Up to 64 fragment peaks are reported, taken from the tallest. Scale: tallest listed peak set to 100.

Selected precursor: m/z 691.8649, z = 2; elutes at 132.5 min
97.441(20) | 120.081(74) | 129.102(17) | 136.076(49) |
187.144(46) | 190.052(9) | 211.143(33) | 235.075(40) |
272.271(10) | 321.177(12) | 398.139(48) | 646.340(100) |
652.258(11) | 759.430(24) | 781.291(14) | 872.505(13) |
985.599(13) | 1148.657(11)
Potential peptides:
  M[+15.9949]SYLLLPLDSSK: 99%
Mods: oxidation on M1
Calculated monoisotopic mass: 1381.7163 Da
Backbone bonds with an ion: 6 of 11
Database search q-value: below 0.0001
From protein: Myotubularin-related protein 5 (Sbf1, Q6ZPE2)
Observed mass: 1381.715 Da
Order taken from the database: M1-S2, P7-D9, S10-K12
Peak annotations:
97.441(20) = unknown | 120.081(74) = unknown | 129.102(17) = y(1)-H2O | 136.076(49) = Imm-Y |
187.144(46) = unknown | 190.052(9) = unknown | 211.143(33) = internal LP | 235.075(40) = b(2) |
272.271(10) = unknown | 321.177(12) = y(3) | 398.139(48) = b(3) | 646.340(100) = y(6) |
652.258(11) = unknown | 759.430(24) = y(7) | 781.291(14) = unknown | 872.505(13) = y(8) |
985.599(13) = y(9) | 1148.657(11) = y(10)

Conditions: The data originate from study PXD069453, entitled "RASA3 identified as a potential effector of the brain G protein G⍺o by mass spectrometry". The sample was prepared from Mus musculus. The study asks whether activated Gαo directly binds effector proteins in the brain. Gαo complexes were immunopurified from mouse brain lysates pretreated with GDP or GTPγS, with control IgG immunoprecipitations as negative controls, in triplicate, and analysed by LC-MS/MS to find proteins enriched with active Gαo. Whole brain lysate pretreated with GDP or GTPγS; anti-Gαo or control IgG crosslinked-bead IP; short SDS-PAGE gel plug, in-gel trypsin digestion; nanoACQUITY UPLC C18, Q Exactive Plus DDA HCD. Conditions of this sample: material: whole brain lysate immunoprecipitate; treatment: control IgG IP; extract: gel plug in-gel tryptic digest. The enzyme used for digestion was trypsin. The mass spectrometer was Q Exactive Plus.